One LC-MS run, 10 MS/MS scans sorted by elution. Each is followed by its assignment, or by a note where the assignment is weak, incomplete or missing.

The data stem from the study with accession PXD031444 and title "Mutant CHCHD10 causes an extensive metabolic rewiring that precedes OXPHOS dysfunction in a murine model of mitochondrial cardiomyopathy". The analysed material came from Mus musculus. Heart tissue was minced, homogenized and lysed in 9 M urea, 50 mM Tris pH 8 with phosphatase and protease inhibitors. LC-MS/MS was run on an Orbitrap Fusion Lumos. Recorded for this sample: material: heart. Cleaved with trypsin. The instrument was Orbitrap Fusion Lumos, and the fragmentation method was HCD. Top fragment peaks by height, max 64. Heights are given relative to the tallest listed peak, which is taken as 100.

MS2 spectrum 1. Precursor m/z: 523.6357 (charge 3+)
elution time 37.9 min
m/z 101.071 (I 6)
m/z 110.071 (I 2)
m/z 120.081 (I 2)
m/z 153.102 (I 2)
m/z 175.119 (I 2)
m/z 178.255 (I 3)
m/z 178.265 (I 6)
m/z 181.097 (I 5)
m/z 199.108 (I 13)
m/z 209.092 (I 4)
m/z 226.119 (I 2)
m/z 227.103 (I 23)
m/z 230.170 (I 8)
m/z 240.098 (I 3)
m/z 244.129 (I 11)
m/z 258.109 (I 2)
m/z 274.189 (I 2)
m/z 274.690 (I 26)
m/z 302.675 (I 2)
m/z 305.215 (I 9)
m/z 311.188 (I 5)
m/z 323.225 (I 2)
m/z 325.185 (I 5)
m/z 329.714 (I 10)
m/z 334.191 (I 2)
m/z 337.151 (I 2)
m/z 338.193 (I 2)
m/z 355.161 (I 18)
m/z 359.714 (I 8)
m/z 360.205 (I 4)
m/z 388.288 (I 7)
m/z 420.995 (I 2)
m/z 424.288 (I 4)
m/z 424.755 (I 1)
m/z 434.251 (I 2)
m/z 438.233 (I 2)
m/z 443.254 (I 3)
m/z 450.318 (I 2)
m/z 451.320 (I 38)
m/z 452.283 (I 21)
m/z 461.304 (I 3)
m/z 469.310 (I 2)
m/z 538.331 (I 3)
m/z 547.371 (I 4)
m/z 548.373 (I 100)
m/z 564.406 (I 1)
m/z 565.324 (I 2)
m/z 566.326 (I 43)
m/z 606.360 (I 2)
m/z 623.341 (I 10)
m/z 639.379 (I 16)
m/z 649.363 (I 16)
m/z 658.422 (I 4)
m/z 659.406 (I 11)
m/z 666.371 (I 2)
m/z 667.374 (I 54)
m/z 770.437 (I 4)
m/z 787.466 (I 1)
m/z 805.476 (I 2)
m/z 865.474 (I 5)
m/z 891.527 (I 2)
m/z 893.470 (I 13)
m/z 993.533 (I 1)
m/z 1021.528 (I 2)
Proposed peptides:
1) (tmtpro)-FNTPQ(deam)QPK(tmtpro) 0.99
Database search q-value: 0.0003; Observed mass: 1567.885 Da; Order taken from the database: none
Peaks accounted for:
immonium Q 101.071
immonium F 120.081
internal-TP-H2O 181.097
internal-TP 199.108
internal-QP 226.119
internal-PQ(deam) 227.103
internal-Q(deam)Q 258.109
y2^2+ 274.690
tag ion 305.215
internal-PQ(deam)Q 355.161
a1 424.288
y5-NH3^2+ 443.254
y1 451.320
b1 452.283
a2 538.331
y2 548.373
b2 566.326
a3 639.379
b3-H2O 649.363
y3-H2O 658.422
y3-NH3 659.406
b3 667.374
y4-H2O 787.466
y4 805.476
a5 865.474
b5 893.470
a6 993.533
b6 1021.528

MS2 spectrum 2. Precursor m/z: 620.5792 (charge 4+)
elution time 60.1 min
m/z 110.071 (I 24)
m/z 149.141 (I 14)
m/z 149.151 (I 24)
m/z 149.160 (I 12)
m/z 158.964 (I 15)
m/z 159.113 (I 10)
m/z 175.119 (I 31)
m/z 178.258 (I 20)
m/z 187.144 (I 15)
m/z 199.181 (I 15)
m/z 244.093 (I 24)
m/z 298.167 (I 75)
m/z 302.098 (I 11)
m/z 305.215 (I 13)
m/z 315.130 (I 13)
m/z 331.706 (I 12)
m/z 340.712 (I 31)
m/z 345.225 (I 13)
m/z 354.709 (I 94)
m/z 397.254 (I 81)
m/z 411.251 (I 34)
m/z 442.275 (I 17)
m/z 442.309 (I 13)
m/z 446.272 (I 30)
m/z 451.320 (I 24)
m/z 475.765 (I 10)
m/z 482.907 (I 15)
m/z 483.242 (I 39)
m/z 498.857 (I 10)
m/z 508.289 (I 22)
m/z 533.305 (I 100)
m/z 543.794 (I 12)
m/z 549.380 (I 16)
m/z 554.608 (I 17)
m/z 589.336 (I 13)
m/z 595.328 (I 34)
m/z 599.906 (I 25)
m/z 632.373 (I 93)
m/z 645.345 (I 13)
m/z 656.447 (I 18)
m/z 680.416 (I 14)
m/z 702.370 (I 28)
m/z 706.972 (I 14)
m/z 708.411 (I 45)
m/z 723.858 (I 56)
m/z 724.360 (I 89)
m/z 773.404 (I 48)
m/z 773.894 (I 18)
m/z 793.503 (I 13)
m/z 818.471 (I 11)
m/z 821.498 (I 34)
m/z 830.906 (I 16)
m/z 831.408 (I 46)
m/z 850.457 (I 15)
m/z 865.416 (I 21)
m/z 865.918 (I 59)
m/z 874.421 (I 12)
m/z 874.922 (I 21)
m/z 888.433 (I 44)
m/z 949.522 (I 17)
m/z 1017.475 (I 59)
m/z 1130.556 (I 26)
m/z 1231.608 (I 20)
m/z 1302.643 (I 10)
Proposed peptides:
1) (tmtpro)-HH(ox)LIINEATLEDAGHYAVR 0.75
Observed mass: 2478.288 Da
Peaks accounted for:
immonium H 110.071
y1 175.119
internal-DAG 244.093
b2^2+ 298.167
tag ion 305.215
internal-NEA 315.130
y3 345.225
b3^2+ 354.709
b4^2+ 411.251
b1 442.275
y4 508.289
b7^2+ 589.336
b2 595.328
y5 645.345
a3 680.416
y6 702.370
b3 708.411
y7 773.404
a4 793.503
b4 821.498
y8 888.433
y9 1017.475
y10 1130.556
y11 1231.608
y12 1302.643

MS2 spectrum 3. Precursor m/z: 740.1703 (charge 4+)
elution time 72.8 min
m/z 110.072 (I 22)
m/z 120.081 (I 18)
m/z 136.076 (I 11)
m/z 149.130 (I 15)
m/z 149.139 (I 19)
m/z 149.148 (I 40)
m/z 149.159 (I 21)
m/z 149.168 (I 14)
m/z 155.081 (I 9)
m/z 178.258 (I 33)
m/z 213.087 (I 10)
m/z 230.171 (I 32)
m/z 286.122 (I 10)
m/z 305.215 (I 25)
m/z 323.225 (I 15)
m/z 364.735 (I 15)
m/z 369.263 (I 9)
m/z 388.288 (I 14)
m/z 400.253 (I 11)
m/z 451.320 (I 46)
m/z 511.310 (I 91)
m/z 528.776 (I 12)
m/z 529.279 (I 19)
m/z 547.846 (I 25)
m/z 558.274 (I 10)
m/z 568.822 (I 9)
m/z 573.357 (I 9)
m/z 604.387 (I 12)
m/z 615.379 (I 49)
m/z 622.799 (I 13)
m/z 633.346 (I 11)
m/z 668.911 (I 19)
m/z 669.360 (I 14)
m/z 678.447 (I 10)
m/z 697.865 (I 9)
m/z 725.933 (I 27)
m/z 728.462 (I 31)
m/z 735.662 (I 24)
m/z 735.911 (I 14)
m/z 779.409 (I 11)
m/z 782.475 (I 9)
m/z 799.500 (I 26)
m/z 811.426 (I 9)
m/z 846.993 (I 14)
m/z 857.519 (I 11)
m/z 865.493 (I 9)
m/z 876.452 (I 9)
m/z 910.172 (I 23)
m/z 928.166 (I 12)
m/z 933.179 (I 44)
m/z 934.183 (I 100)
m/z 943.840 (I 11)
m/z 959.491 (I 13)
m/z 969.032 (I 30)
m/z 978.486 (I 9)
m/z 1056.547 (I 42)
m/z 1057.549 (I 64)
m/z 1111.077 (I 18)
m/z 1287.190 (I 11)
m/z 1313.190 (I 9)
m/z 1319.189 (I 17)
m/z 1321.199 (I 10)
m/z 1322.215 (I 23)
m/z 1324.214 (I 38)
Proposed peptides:
1) (tmtpro)-K(tmtpro)AGTQIENIEEDFRD(-h2o)GLK(tmtpro) 0.85
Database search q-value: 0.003; Observed mass: 2956.652 Da; Order taken from the database: A2-Q5, F13-L17
Peaks accounted for:
immonium F 120.081
tag ion 305.215
b1^2+ 369.263
y1 451.320
y6^2+ 511.310
b5^2+ 547.846
y7^2+ 568.822
b6^2+ 604.387
y8^2+ 633.346
b7^2+ 668.911
y9^2+ 697.865
b8^2+ 725.933
parent-H2O^4+ 735.662
parent-NH3^4+ 735.911
b9^2+ 782.475
y11^2+ 811.426
b10^2+ 846.993
y5-NH3 857.519
b12^2+ 969.032
y17^2+ 1111.077

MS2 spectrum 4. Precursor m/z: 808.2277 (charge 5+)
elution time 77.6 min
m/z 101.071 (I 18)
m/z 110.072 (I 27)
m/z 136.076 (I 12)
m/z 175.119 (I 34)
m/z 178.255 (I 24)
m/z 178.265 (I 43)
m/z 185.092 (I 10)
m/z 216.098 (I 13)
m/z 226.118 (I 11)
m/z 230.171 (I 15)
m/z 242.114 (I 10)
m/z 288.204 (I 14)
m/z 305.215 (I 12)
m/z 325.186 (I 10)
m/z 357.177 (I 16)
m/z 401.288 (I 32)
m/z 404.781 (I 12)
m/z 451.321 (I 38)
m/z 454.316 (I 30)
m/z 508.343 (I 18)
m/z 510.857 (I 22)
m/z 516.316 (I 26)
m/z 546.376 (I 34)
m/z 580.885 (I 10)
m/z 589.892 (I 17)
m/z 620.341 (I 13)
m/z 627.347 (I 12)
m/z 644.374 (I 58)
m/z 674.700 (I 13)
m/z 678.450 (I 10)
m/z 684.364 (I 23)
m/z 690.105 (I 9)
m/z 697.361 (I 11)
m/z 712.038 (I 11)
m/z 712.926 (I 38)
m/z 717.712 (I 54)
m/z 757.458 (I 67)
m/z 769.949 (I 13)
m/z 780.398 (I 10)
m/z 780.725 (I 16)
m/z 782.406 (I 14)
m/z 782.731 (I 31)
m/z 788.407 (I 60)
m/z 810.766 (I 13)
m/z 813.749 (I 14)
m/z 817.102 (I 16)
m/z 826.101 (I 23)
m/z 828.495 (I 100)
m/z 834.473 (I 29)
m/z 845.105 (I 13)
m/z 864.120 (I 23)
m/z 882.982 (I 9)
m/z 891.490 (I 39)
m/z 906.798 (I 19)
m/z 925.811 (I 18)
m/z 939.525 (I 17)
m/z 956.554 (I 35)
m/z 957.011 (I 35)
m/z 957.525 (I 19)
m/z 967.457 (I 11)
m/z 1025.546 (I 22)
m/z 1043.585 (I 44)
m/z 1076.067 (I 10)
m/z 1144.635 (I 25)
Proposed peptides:
1) (tmtpro)-K(tmtpro)AVLASMDNENMHTP(ox)DIGGQGTTSQAIQDIIR as its M+1 isotope 0.85
Observed mass: 4036.102 Da (M+1 peak); Order taken from the database: K1-A2, M7-D8, P15-T22
Peaks accounted for:
immonium Q 101.071
immonium H 110.072
y1 175.119
internal-SQ 216.098
y2 288.204
tag ion 305.215
internal-IQD 357.177
y3 401.288
b2^2+ 404.781
b3^2+ 454.316
b4^2+ 510.857
y4 516.316
b5^2+ 546.376
b6-H2O^2+ 580.885
b6^2+ 589.892
y5-NH3 627.347
y5 644.374
b8^2+ 712.926
b14^3+ 717.712
y6 757.458
b9^2+ 769.949
y7 828.495
b10^2+ 834.473
b11-NH3^2+ 882.982
b11^2+ 891.490
y8-NH3 939.525
y8 956.554
b12^2+ 957.011
b13^2+ 1025.546
y9 1043.585
b14^2+ 1076.067
y10 1144.635

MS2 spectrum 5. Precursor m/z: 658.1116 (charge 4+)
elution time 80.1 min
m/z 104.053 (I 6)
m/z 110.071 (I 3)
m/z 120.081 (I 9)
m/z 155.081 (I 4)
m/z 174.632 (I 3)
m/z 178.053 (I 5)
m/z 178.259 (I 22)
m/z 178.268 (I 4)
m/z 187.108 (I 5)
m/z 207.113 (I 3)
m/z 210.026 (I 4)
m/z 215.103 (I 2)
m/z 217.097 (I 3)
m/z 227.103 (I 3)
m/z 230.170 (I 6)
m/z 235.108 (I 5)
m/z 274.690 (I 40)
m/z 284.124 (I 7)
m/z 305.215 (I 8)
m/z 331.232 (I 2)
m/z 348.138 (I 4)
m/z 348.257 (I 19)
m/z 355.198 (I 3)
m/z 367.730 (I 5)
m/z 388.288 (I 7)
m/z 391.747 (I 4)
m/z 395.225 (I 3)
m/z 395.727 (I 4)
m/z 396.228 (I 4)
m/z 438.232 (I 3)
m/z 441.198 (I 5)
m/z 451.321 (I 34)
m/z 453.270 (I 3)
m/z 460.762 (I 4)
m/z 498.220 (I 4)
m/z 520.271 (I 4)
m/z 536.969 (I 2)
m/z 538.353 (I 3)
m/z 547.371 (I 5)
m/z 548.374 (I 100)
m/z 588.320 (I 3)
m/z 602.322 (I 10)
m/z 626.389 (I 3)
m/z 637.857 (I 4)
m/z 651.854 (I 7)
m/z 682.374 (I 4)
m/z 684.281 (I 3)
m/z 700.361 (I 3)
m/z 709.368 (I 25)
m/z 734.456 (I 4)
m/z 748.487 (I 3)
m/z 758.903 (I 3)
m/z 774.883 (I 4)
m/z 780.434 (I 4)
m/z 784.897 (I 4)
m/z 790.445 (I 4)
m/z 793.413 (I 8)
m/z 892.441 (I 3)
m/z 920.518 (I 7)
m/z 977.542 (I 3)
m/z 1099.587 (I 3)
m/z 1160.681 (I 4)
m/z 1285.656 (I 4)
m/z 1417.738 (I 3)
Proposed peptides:
1) FSMPGFK(tmtpro)GEGPEVDVSLPK(tmtpro) 0.90
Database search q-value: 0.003; Observed mass: 2628.417 Da; Order taken from the database: F1-S2, M3-K7, G8-E9, G10-E12, V13-V15
Peaks accounted for:
immonium M 104.053
immonium F 120.081
internal-PG 155.081
internal-VS 187.108
a2 207.113
internal-VD 215.103
b2-H2O 217.097
internal-PE 227.103
b2 235.108
y2^2+ 274.690
internal-EGP 284.124
tag ion 305.215
y3^2+ 331.232
b3-H2O 348.138
internal-PEVD 441.198
y1 451.321
y2 548.374
internal-PGFK(tmtpro) 734.456
y4 748.487
b12^2+ 784.897
internal-PGFK(tmtpro)GE 920.518
b7 1099.587
b9 1285.656

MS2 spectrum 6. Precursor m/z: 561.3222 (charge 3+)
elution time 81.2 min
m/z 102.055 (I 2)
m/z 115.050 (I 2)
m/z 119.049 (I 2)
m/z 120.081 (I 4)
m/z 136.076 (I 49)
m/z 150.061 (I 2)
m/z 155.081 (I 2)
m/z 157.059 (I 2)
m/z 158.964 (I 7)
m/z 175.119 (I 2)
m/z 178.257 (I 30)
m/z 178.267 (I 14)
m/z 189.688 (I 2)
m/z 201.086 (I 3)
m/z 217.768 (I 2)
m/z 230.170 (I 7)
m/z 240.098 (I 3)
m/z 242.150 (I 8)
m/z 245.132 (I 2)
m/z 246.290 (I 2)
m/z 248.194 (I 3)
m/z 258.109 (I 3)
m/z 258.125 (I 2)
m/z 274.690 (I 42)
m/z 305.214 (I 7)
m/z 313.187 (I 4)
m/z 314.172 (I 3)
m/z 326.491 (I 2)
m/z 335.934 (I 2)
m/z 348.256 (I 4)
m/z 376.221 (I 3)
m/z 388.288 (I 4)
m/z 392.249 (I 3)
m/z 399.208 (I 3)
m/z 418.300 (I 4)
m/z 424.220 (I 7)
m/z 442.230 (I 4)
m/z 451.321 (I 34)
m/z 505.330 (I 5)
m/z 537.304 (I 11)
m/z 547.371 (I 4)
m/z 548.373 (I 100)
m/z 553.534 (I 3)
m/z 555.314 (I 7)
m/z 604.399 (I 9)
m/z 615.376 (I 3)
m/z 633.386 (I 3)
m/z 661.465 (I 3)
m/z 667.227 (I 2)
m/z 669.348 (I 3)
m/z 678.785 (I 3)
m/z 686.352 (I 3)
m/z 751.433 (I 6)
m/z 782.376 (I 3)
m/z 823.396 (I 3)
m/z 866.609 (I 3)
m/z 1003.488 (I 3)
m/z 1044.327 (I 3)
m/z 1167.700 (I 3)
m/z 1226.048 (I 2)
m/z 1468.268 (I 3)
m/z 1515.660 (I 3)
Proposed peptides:
1) EALQLMATYLPK(tmtpro) 0.99
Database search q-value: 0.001; Observed mass: 1680.945 Da; Order taken from the database: E1-A2, A7-L10
Peaks accounted for:
a1 102.055
immonium Y 136.076
b2 201.086
internal-LQ 242.150
internal-LM 245.132
y2^2+ 274.690
tag ion 305.214
internal-ALQ 313.187
b3 314.172
b4-H2O 424.220
b4 442.230
y1 451.321
b5-H2O 537.304
y2 548.373
b5 555.314
b6 686.352
b9-H2O 1003.488

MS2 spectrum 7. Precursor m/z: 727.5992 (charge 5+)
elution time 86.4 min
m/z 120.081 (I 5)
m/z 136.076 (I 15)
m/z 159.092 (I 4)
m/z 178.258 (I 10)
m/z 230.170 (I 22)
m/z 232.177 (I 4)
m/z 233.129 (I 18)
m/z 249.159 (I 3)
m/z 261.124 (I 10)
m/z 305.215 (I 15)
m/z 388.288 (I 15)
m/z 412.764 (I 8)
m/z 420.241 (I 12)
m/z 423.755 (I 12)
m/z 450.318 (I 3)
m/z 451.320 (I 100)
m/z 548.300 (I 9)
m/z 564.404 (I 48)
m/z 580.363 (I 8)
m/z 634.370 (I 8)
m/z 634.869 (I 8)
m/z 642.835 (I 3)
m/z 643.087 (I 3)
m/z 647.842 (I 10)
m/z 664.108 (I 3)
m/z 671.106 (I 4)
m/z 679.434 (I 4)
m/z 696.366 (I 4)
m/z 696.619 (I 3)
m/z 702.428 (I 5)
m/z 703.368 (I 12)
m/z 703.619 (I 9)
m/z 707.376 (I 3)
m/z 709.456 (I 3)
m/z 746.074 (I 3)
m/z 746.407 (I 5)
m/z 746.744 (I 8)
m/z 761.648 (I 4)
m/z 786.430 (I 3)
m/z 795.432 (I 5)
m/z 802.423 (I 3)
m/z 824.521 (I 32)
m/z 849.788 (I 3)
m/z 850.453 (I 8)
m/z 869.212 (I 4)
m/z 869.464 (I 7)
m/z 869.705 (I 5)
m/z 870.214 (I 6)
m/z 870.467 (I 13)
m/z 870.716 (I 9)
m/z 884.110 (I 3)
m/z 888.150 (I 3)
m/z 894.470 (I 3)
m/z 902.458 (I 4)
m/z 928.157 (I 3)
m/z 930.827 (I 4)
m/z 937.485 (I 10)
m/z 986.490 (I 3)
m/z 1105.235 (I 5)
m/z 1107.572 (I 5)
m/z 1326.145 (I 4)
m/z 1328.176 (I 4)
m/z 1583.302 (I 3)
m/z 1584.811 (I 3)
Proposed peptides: unidentified
Observed mass: 3632.960 Da

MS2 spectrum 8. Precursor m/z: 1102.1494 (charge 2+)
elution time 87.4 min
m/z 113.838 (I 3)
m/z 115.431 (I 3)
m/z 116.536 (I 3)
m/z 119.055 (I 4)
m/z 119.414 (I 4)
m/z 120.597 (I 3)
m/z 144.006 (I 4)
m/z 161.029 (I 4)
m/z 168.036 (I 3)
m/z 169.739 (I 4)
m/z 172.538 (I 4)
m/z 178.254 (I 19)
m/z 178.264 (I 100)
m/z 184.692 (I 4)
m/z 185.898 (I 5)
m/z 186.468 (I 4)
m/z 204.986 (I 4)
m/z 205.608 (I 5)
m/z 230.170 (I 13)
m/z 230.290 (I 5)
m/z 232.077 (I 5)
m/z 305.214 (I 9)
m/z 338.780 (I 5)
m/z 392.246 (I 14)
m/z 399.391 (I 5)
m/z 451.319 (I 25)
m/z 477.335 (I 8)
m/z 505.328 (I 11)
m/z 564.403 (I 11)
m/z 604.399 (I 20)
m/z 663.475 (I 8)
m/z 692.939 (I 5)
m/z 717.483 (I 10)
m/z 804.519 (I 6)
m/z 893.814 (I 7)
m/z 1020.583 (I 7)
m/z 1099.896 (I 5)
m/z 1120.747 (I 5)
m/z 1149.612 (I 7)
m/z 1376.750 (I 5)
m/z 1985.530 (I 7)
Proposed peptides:
1) (tmtpro)-SIVLSSEEINYVIK(tmtpro) as its M+1 isotope 0.99
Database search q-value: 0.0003; Observed mass: 2202.284 Da (M+1 peak); Order taken from the database: S6-E7, I9-N10
Peaks accounted for:
tag ion 305.214
b1 392.246
y1 451.319
a2 477.335
b2 505.328
y2 564.403
b3 604.399
y3 663.475
b4 717.483
b5 804.519
b7 1020.583
b8 1149.612
b10 1376.750

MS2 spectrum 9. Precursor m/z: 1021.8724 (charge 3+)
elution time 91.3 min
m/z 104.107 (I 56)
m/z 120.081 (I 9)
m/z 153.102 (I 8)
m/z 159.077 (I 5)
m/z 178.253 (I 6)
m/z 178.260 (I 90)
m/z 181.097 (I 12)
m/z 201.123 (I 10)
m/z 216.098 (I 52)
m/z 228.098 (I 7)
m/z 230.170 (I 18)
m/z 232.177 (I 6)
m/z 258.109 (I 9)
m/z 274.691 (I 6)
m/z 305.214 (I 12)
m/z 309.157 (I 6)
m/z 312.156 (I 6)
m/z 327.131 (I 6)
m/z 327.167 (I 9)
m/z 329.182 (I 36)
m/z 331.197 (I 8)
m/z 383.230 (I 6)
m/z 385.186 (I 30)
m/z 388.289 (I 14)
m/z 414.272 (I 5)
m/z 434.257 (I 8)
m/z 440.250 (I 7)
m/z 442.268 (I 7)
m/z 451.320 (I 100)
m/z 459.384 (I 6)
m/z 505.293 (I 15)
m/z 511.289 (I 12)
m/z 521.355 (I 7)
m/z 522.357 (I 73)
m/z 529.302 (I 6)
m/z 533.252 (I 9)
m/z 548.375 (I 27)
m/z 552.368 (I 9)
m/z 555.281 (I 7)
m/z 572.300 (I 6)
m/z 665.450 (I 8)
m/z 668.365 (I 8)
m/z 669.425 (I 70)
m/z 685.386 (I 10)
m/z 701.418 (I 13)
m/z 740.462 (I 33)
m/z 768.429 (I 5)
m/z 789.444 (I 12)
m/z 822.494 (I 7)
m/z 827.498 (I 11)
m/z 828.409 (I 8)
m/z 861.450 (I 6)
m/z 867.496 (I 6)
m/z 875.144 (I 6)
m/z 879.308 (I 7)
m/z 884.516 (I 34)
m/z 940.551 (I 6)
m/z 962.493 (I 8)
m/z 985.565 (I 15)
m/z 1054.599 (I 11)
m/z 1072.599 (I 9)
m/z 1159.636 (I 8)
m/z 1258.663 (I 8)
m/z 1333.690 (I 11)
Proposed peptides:
1) TNLLSGVTVSALSADTSLSSSSTGSAFAK(tmtpro) 0.99
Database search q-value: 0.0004; Observed mass: 3062.595 Da; Order taken from the database: T1-N2, G6-V7, T8-L18
Peaks accounted for:
immonium F 120.081
internal-SA 159.077
internal-LS 201.123
b2 216.098
tag ion 305.214
b3-NH3 312.156
b3 329.182
a4 414.272
b4 442.268
y1 451.320
b5-H2O 511.289
y2 522.357
b5 529.302
b7-NH3 668.365
y3 669.425
b7 685.386
y4 740.462
b8-H2O 768.429
y5 827.498
b9-H2O 867.496
y6 884.516
y7 985.565
y8 1072.599
y9 1159.636
y11 1333.690

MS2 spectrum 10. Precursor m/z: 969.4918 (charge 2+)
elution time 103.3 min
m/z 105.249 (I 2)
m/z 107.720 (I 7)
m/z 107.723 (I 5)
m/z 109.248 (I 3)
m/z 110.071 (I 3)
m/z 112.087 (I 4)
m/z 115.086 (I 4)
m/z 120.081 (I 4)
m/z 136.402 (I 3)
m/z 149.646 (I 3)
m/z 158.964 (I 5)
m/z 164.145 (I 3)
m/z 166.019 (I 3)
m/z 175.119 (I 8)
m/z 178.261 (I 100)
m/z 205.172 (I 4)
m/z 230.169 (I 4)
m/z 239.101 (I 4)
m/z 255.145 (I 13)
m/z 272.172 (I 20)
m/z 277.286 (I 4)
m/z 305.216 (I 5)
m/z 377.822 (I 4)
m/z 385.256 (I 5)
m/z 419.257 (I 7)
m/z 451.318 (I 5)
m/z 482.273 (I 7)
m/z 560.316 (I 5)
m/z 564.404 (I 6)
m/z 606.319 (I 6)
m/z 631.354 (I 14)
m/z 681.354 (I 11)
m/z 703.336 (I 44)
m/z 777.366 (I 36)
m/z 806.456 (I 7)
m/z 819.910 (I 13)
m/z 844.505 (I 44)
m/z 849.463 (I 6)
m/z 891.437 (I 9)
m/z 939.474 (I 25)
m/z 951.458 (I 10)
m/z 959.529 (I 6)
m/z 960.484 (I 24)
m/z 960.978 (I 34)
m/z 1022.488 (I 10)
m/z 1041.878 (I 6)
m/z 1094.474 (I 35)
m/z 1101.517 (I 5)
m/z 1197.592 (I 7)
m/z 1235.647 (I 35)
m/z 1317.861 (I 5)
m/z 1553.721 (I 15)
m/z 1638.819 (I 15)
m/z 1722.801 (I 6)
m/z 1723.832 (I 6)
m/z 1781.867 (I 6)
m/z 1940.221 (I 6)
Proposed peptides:
1) (tmtpro)-NFDFEDVFVNIPR + a sodium ion in place of a proton (+21.982 Da) (site open) 0.90
Observed mass: 1936.969 Da
Peaks accounted for:
immonium R-NH3 112.087
immonium F 120.081
y1 175.119
y2-NH3 255.145
y2 272.172
tag ion 305.216
y3 385.256
b1 419.257
y4-NH3 482.273
b3 703.336
y7 844.505
y8 959.529
parent-H2O^2+ 960.484
parent-NH3^2+ 960.978
b6 1094.474
y10 1235.647
b10 1553.721